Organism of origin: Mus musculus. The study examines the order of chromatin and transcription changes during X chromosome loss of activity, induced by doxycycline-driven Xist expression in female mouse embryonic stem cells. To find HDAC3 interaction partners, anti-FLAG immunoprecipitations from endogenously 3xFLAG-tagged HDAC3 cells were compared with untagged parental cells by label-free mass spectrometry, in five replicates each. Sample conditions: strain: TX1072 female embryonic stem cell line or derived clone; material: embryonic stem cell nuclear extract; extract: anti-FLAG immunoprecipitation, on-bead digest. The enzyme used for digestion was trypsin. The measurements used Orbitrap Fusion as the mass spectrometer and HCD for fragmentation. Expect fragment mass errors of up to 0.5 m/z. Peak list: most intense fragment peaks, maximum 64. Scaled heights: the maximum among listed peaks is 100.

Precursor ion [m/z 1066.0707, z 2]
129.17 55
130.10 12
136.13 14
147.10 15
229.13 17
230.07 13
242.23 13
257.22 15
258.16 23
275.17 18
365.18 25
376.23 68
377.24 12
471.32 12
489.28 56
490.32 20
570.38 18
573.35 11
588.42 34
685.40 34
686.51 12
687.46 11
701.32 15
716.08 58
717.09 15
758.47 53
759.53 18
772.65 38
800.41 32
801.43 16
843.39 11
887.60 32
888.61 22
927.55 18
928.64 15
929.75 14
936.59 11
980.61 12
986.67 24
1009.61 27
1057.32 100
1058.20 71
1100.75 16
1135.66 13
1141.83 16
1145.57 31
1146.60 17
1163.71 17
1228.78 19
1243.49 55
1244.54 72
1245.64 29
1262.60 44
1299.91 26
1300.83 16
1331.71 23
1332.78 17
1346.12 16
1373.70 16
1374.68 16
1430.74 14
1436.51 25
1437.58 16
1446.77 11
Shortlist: {"KLGGTIDDCELVEGLVLTQK": "99%"}
Modified residues: none; Chemical formula: C92H159N23O32S; Source protein: T-complex protein 1 subunit delta (Cct4, P80315); Order not shown by the fragments: K1-L2, G3-I6, E10-L11
Labelled peaks: 129.17 [y1-H2O] | 147.10 [y1] | 242.23 [b2] | 257.22 [y2-H2O] | 258.16 [y2-NH3] | 275.17 [y2] | 376.23 [y3] | 377.24 [y3 M+1] | 471.32 [y4-H2O] | 489.28 [y4] | 490.32 [y4 M+1] | 570.38 [b6] | 573.35 [b11^2] | 588.42 [y5] | 685.40 [b7] | 686.51 [b7 M+1] | 701.32 [y6] | 716.08 [b14^2] | 758.47 [y7] | 759.53 [y7 M+1] | 772.65 [b15^2 or y14-H2O^2] | 800.41 [b8] | 801.43 [b8 M+1] | 887.60 [y8] | 936.59 [y18-H2O^2] | 986.67 [y9] | 1057.32 [prec-H2O^2] | 1145.57 [b11] | 1146.60 [b11 M+1] | 1228.78 [y11] | 1244.54 [b12] | 1245.64 [b12 M+1] | 1331.71 [y12] | 1332.78 [y12 M+1] | 1373.70 [b13] | 1374.68 [b13 M+1] | 1430.74 [b14] | 1446.77 [y13]